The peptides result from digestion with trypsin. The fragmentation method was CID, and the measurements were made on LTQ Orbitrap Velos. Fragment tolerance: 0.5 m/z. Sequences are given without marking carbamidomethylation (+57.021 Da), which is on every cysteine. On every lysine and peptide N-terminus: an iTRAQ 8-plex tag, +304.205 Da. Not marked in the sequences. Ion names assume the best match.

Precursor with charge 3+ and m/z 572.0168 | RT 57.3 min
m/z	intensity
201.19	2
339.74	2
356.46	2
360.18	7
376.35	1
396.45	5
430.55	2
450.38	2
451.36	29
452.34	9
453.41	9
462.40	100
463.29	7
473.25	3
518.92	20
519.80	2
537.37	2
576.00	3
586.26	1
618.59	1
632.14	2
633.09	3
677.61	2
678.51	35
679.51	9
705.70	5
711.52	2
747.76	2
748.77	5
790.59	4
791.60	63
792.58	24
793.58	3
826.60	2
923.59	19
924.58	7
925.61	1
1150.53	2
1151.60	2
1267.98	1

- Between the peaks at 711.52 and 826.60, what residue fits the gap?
  It works out to 115.08, which fits aspartate (D) (residue mass 115.03).

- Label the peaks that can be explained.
  396.45 b4(2+), 451.36 y1, 462.40 y5(2+), 518.92 y6(2+), 678.51 b3, 679.51 b3+i, 711.52 y3, 791.60 b4, 792.58 b4+i, 826.60 y4, 923.59 y5, 924.58 y5+i

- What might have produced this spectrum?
  FLILPDM(+15.99)LK, 99%

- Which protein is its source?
  Small nuclear ribonucleoprotein Sm D3 (Snrpd3, A0ABK0L1P4, Rattus norvegicus), residues 137 to 145.

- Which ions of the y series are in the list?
  y1, y3, y4, y5 and y6.